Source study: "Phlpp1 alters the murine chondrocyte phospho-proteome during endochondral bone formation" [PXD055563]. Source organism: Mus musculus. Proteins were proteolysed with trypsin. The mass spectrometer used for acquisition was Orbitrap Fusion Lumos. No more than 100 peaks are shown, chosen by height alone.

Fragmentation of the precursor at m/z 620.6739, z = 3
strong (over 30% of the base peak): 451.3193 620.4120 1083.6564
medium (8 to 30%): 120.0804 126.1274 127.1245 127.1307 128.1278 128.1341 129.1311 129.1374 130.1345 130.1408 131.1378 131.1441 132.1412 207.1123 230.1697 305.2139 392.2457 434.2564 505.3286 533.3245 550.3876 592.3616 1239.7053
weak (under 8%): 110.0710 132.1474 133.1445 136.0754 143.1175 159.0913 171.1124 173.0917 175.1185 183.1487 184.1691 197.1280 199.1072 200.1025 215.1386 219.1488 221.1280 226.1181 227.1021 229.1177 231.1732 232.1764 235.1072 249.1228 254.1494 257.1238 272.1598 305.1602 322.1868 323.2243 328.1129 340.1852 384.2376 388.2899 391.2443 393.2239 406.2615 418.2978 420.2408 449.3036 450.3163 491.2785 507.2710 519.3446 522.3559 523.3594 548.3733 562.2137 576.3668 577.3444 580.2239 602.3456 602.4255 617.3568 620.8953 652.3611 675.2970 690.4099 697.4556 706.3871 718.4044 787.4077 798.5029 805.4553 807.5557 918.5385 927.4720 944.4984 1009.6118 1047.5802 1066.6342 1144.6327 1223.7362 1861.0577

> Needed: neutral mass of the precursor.
From (m/z − 1.00728) × 3 we get 1859.000 Da.

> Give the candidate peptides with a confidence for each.
SFEDTIAQGITFVK[TMTpro]
Certainty: confident, 99%

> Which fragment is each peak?
imm(F) = 120.0804, reporter ion = 126.1274, reporter ion = 127.1245, reporter ion = 127.1307, reporter ion = 128.1278, reporter ion = 128.1341, reporter ion = 129.1311, reporter ion = 129.1374, reporter ion = 130.1345, reporter ion = 130.1408, reporter ion = 131.1378, reporter ion = 131.1441, reporter ion = 132.1412, reporter ion = 132.1474, reporter ion = 133.1445, a2+ = 207.1123, b2+ = 235.1072, internal GIT-H2O = 254.1494, internal AQG = 257.1238, internal GIT = 272.1598, cleaved tag = 305.2139, y4-NH3++ = 391.2443, y1+ = 451.3193, y2+ = 550.3876, b5-H2O+ = 562.2137, b5+ = 580.2239, b6-H2O+ = 675.2970, y3+ = 697.4556, y4+ = 798.5029

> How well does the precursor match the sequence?
Theoretical m/z 620.6740; mass error -0.1 ppm.